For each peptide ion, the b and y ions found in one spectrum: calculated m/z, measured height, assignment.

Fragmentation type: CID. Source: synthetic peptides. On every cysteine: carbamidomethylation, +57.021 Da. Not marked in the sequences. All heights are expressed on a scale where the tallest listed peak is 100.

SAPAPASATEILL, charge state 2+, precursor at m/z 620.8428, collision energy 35
peak 245.186 20 = y2
peak 256.129 7 = b3
peak 327.166 40 = b4
peak 358.270 17 = y3
peak 487.313 30 = y4
peak 495.256 17 = b6
peak 582.288 23 = b7
peak 588.360 43 = y5
peak 653.325 27 = b8
peak 659.397 13 = y6
peak 746.429 17 = y7
peak 754.373 27 = b9
peak 883.416 23 = b10
peak 914.519 100 = y9
peak 996.500 83 = b11
peak 1109.584 30 = b12

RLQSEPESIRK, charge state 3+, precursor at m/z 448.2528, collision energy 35
peak 147.113 4 = y1
peak 252.169 9 = y4++
peak 270.192 5 = b2
peak 303.214 2 = y2
peak 356.193 14 = b6++
peak 365.216 100 = y6++
peak 398.251 18 = b3
peak 416.298 5 = y3
peak 420.714 7 = b7++
peak 429.738 27 = y7++
peak 485.283 16 = b4
peak 503.330 23 = y4
peak 520.772 2 = b9++
peak 598.823 16 = b10++
peak 614.326 79 = b5
peak 632.373 7 = y5
peak 711.378 2 = b6
peak 729.425 29 = y6
peak 840.421 2 = b7

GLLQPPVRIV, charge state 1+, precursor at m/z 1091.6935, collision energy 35
peak 387.271 3 = y3
peak 486.340 2 = y4
peak 509.308 5 = b5
peak 583.393 5 = y5
peak 680.445 100 = y6
peak 705.429 10 = b7
peak 808.504 11 = y7
peak 861.531 94 = b8
peak 921.588 8 = y8
peak 974.615 32 = b9
peak 1034.672 3 = y9